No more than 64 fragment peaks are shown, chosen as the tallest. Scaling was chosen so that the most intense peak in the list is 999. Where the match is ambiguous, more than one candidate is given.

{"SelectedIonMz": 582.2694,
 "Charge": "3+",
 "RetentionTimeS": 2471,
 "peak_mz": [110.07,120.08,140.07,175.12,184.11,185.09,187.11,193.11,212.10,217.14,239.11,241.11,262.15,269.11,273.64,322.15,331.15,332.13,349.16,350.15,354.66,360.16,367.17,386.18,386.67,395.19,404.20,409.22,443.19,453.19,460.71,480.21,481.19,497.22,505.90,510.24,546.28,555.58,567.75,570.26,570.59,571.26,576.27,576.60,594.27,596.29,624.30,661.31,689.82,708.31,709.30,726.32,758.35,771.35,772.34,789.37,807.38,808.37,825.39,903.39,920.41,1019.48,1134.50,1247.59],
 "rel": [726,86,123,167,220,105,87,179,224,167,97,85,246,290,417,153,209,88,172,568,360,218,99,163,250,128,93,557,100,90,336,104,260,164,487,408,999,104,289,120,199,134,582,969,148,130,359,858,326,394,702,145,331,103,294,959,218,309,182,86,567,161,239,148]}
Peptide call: QTHMLDVMQDHFSR, probability 0.99
Precursor error: +2.4 ppm | Protein: Clusterin (CLU, P10909) | Species: Homo sapiens
Labelled peaks: 546.28 y4 | 576.60 precursor-17^3 | 789.37 y6 | 661.31 y5 | 110.07 imm. H | 709.30 b6-17 | 576.27 precursor-18^3 | 350.15 b3-17 | 920.41 y7 | 409.22 y3 | 505.90 y12^3 | 273.64 y4^2 | 510.24 y8^2 | 708.31 b6-18 | 354.66 b6-18^2 | 624.30 y10^2 | 460.71 y7^2 | 758.35 y12^2 | 689.82 y11^2 | 808.37 b7-17 | 772.34 y6-17 | 269.11 internal HM | 567.75 y9^2 | 481.19 b4-17 | 386.67 y6-17^2 | 262.15 y2 | 1134.50 y9 | 212.10 b2-18 | 360.16 internal MLD | 807.38 b7-18 | 331.15 y5^2 | 825.39 b7 | 349.16 b3-18 | 175.12 y1 | 497.22 internal HMLD | 386.18 y6-18^2 | 1019.48 y8 | 322.15 y5-18^2 | 594.27 b5-17 | 1247.59 y10 | 726.32 b6 | 395.19 y6^2 | 480.21 b4-18 | 771.35 y6-18 | 367.17 b3 | 239.11 internal TH | 404.20 b7-18^2 | 903.39 y7-17 | 120.08 imm. F | 241.11 internal HM-28

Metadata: The sample material stems from Homo sapiens. These are HCD spectra.